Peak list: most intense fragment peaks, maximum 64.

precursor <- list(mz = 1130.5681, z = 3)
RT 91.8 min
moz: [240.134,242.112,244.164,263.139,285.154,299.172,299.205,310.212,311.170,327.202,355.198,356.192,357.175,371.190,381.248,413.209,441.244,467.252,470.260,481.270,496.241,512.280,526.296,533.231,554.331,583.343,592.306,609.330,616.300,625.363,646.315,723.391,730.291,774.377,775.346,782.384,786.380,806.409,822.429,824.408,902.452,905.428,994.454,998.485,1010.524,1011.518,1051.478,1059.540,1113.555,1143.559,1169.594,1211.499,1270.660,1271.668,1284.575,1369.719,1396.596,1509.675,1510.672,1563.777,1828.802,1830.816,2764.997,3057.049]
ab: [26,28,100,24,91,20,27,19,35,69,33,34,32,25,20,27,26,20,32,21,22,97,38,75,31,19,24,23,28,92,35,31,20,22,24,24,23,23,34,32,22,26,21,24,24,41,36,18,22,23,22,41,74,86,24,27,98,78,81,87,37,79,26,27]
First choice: AAAIAAGVPNVQGLNTIGYVLNAC(cam)FEELC(cam)EPK
Assignment confidence: very likely, 90%
Monoisotopic mass: 3388.6795 Da | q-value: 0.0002 | From protein: lysine--tRNA ligase (PTTT1_LOCUS4460, A0A8J9SVP0) | Species: Phaeodactylum tricornutum | Neutral mass: 3388.682 Da
Matched peaks: y2 (244.164) | int(VQG) (285.154) | int(QGL) (299.172) | a4 (299.205) | int(VPN) (311.170) | b4 (327.202) | y3-H2O (355.198) | int(QGLN) (413.209) | b7 (526.296) | y4 (533.231) | int(PNVQGL) (609.330) | b8 (625.363) | y5 (646.315) | y6 (775.346) | y8 (1051.478) | y9 (1211.499) | y11 (1396.596) | y12 (1509.675) | y12 isotope (1510.672) | y15 (1828.802)

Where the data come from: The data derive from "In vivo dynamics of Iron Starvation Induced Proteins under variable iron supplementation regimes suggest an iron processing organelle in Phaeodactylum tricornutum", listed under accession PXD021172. Biological source: Phaeodactylum tricornutum. Sample details: material: cells. The proteins underwent trypsin digestion. The experiment used Q Exactive Plus as its mass spectrometer.